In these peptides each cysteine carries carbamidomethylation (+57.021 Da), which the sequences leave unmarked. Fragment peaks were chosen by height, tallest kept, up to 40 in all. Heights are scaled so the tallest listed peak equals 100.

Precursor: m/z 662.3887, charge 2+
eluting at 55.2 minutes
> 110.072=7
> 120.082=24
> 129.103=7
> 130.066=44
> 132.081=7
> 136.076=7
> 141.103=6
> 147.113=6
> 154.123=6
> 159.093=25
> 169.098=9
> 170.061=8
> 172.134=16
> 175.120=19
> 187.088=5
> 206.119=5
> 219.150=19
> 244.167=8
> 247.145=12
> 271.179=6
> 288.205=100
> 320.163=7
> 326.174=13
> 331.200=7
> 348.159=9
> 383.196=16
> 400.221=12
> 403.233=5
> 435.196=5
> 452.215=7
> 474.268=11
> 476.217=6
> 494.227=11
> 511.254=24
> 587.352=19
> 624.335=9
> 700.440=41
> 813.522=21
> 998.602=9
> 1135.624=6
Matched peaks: imm H at 110.072 | y1+ at 175.120 | y2-NH3+ at 271.179 | y2+ at 288.205 | y4+ at 474.268 | b5-NH3+ at 494.227 | b5+ at 511.254 | y5+ at 587.352 | b6+ at 624.335 | y6+ at 700.440 | y7+ at 813.522
Potential peptides:
- HTSGKLIIEGIR	0.90
Mods: none
Chemical formula: C58H102N18O17
Mass error: -3.2 ppm
Source protein: Titin (TTN, Q8WZ42)
Position in protein: 12844-12855
Taxon: Homo sapiens
Observed mass: 1322.763 Da

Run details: Sample from Homo sapiens. Digestion enzyme: trypsin. Precursor fragmentation: HCD.